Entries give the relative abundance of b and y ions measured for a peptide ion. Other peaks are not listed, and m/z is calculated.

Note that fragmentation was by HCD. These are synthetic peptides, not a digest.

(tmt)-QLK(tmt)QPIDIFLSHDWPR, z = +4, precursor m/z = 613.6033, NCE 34
productMz=120.081, rel_int=0.240, id=imm. F
productMz=175.119, rel_int=0.040, id=y1
productMz=272.172, rel_int=0.070, id=y2
productMz=355.672, rel_int=0.210, id=y5++
productMz=358.229, rel_int=0.040, id=b1
productMz=399.188, rel_int=0.160, id=y6++
productMz=414.789, rel_int=0.150, id=b3++
productMz=455.730, rel_int=0.070, id=y7++
productMz=458.251, rel_int=0.260, id=y3
productMz=471.313, rel_int=0.010, id=b2
productMz=478.818, rel_int=0.490, id=b4++
productMz=529.264, rel_int=0.060, id=y8++
productMz=573.278, rel_int=0.180, id=y4
productMz=583.887, rel_int=0.080, id=b6++
productMz=585.806, rel_int=0.070, id=y9++
productMz=627.045, rel_int=0.020, id=b12+++
productMz=641.400, rel_int=1.000, id=b7++
productMz=665.387, rel_int=0.130, id=b13+++
productMz=697.942, rel_int=0.490, id=b8++
productMz=710.337, rel_int=0.140, id=y5
productMz=748.388, rel_int=0.010, id=y12++
productMz=771.476, rel_int=0.320, id=b9++
productMz=797.369, rel_int=0.240, id=y6
productMz=828.018, rel_int=0.070, id=b10++
productMz=871.534, rel_int=0.050, id=b11++
productMz=910.453, rel_int=0.090, id=y7
productMz=1057.521, rel_int=0.040, id=y8
productMz=1285.632, rel_int=0.010, id=y10

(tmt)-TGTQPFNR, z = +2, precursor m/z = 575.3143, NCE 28
productMz=175.119, rel_int=0.620, id=y1
productMz=289.162, rel_int=0.060, id=y2
productMz=331.218, rel_int=0.160, id=b1
productMz=388.239, rel_int=0.080, id=b2
productMz=489.287, rel_int=0.180, id=b3
productMz=533.283, rel_int=0.240, id=y4
productMz=617.346, rel_int=1.000, id=b4
productMz=661.342, rel_int=0.070, id=y5
productMz=714.398, rel_int=0.040, id=b5
productMz=762.389, rel_int=0.050, id=y6
productMz=819.411, rel_int=0.300, id=y7
productMz=861.467, rel_int=0.200, id=b6
productMz=975.510, rel_int=0.320, id=b7

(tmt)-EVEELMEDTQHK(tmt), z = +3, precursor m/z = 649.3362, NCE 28
productMz=257.171, rel_int=0.684, id=y2++
productMz=359.213, rel_int=0.105, id=b1
productMz=371.724, rel_int=0.421, id=y4++
productMz=376.276, rel_int=0.790, id=y1
productMz=429.238, rel_int=0.263, id=y5++
productMz=458.281, rel_int=0.105, id=b2
productMz=493.759, rel_int=0.105, id=y6++
productMz=513.335, rel_int=1.000, id=y2
productMz=559.279, rel_int=0.053, id=y7++
productMz=587.324, rel_int=0.158, id=b3
productMz=641.393, rel_int=0.211, id=y3
productMz=716.366, rel_int=0.368, id=b4
productMz=742.441, rel_int=0.105, id=y4
productMz=785.866, rel_int=0.053, id=b11++
productMz=829.450, rel_int=0.474, id=b5
productMz=857.468, rel_int=0.105, id=y5
productMz=960.491, rel_int=0.211, id=b6
productMz=986.510, rel_int=0.053, id=y6
productMz=1089.534, rel_int=0.105, id=b7
productMz=1204.561, rel_int=0.158, id=b8

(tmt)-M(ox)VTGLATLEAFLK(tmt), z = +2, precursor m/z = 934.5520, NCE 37
productMz=376.276, rel_int=1.000, id=y1
productMz=377.206, rel_int=0.360, id=b1
productMz=476.274, rel_int=0.180, id=b2
productMz=489.360, rel_int=0.480, id=y2
productMz=577.322, rel_int=0.090, id=b3
productMz=634.343, rel_int=0.080, id=b4
productMz=636.428, rel_int=0.420, id=y3
productMz=707.465, rel_int=0.420, id=y4
productMz=818.464, rel_int=0.130, id=b6
productMz=836.508, rel_int=0.300, id=y5
productMz=919.512, rel_int=0.070, id=b7
productMz=949.592, rel_int=0.230, id=y6
productMz=1032.596, rel_int=0.050, id=b8
productMz=1050.640, rel_int=0.210, id=y7
productMz=1121.677, rel_int=0.220, id=y8
productMz=1161.639, rel_int=0.070, id=b9
productMz=1234.761, rel_int=0.050, id=y9
productMz=1291.782, rel_int=0.200, id=y10
productMz=1392.830, rel_int=0.130, id=y11
productMz=1491.898, rel_int=0.060, id=y12

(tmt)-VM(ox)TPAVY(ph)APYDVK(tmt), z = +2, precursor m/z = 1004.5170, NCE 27
productMz=329.239, rel_int=0.270, id=b1
productMz=376.276, rel_int=0.480, id=y1
productMz=475.344, rel_int=1.000, id=y2
productMz=476.274, rel_int=0.210, id=b2
productMz=577.322, rel_int=0.440, id=b3
productMz=590.371, rel_int=0.160, id=y3
productMz=716.360, rel_int=0.030, id=y10++
productMz=745.412, rel_int=0.070, id=b5
productMz=840.401, rel_int=0.030, id=y12++
productMz=844.480, rel_int=0.070, id=b6
productMz=850.487, rel_int=0.240, id=y5
productMz=921.524, rel_int=0.090, id=y6
productMz=1087.510, rel_int=0.090, id=b7
productMz=1158.547, rel_int=0.150, id=b8
productMz=1164.554, rel_int=0.090, id=y7
productMz=1263.622, rel_int=0.050, id=y8
productMz=1334.660, rel_int=0.050, id=y9
productMz=1418.663, rel_int=0.040, id=b10
productMz=1431.712, rel_int=0.310, id=y10
productMz=1532.760, rel_int=0.060, id=y11
productMz=1533.690, rel_int=0.280, id=b11
productMz=1632.758, rel_int=0.070, id=b12
productMz=1679.795, rel_int=0.030, id=y12

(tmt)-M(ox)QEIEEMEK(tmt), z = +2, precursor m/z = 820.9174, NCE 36
productMz=376.276, rel_int=1.000, id=y1
productMz=377.206, rel_int=0.160, id=b1
productMz=505.318, rel_int=0.440, id=y2
productMz=634.307, rel_int=0.130, id=b3
productMz=636.359, rel_int=0.520, id=y3
productMz=747.391, rel_int=0.130, id=b4
productMz=765.401, rel_int=0.470, id=y4
productMz=876.433, rel_int=0.160, id=b5
productMz=894.444, rel_int=0.520, id=y5
productMz=1005.476, rel_int=0.070, id=b6
productMz=1007.528, rel_int=0.400, id=y6
productMz=1136.571, rel_int=0.250, id=y7
productMz=1264.629, rel_int=0.280, id=y8

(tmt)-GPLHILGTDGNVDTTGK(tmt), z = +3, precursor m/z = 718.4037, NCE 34
productMz=317.697, rel_int=1.000, id=b4++
productMz=318.200, rel_int=0.260, id=y4++
productMz=374.239, rel_int=0.490, id=b5++
productMz=376.276, rel_int=0.120, id=y1
productMz=430.781, rel_int=0.160, id=b6++
productMz=433.297, rel_int=0.350, id=y2
productMz=459.292, rel_int=0.150, id=b7++
productMz=497.328, rel_int=0.320, id=b3
productMz=534.345, rel_int=0.220, id=y3
productMz=567.329, rel_int=0.270, id=b9++
productMz=595.840, rel_int=0.180, id=b10++
productMz=634.387, rel_int=0.470, id=b4
productMz=635.393, rel_int=0.570, id=y4
productMz=652.862, rel_int=0.370, id=b11++
productMz=702.396, rel_int=0.220, id=b12++
productMz=747.471, rel_int=0.260, id=b5
productMz=750.419, rel_int=0.740, id=y5
productMz=759.909, rel_int=0.160, id=b13++
productMz=760.412, rel_int=0.160, id=y13++
productMz=849.488, rel_int=0.190, id=y6
productMz=860.556, rel_int=0.160, id=b6
productMz=917.577, rel_int=0.070, id=b7
productMz=963.531, rel_int=0.080, id=y7
productMz=1020.552, rel_int=0.130, id=y8
productMz=1293.648, rel_int=0.160, id=y11

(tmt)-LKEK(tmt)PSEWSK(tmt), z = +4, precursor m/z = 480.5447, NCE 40
productMz=343.254, rel_int=0.020, id=b1
productMz=376.276, rel_int=0.550, id=y1
productMz=463.308, rel_int=1.000, id=y2
productMz=471.349, rel_int=0.210, id=b2
productMz=479.328, rel_int=0.470, id=b4++
productMz=515.301, rel_int=0.090, id=b9+++
productMz=527.855, rel_int=0.010, id=b5++
productMz=571.371, rel_int=0.070, id=b6++
productMz=600.392, rel_int=0.130, id=b3
productMz=635.892, rel_int=0.130, id=b7++
productMz=649.387, rel_int=0.300, id=y3
productMz=660.390, rel_int=0.010, id=y7++
productMz=724.911, rel_int=0.010, id=y8++
productMz=778.430, rel_int=0.070, id=y4
productMz=865.462, rel_int=0.100, id=y5
productMz=962.514, rel_int=0.080, id=y6